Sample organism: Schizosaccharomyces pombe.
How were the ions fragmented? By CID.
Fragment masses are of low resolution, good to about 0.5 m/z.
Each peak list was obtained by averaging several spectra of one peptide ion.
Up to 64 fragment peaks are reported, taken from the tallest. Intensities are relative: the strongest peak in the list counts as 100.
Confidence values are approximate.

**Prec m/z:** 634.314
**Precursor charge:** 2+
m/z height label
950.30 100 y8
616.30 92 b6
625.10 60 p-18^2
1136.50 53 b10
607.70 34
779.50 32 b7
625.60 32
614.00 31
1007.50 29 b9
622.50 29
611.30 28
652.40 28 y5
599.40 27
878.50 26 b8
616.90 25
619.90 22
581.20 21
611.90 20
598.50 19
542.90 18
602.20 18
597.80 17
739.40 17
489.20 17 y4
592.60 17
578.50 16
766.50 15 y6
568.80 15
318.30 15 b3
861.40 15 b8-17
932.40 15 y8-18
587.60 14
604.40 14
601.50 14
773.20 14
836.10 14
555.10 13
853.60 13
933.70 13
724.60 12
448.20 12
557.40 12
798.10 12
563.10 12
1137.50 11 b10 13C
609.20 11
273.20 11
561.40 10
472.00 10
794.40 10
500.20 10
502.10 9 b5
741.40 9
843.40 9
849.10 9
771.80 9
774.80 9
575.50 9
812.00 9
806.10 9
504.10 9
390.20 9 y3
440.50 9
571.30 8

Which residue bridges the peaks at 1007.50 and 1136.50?
A gap of 129.00 fits glutamate (E), residue mass 129.04.

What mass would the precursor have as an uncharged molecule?
First m/z − 1.00728, then × 2: 1266.613 Da.

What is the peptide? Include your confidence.
GLFPSNYVEEI [near certain, 99%]

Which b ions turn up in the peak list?
b3, b5, b6, b7, b8, b9 and b10.

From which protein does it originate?
Protein app1 (app1, Q9P7E8), residues 847 to 857.

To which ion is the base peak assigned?
At m/z 950.30: y8, corresponding to the last 8 residues (PSNYVEEI), charge 1+.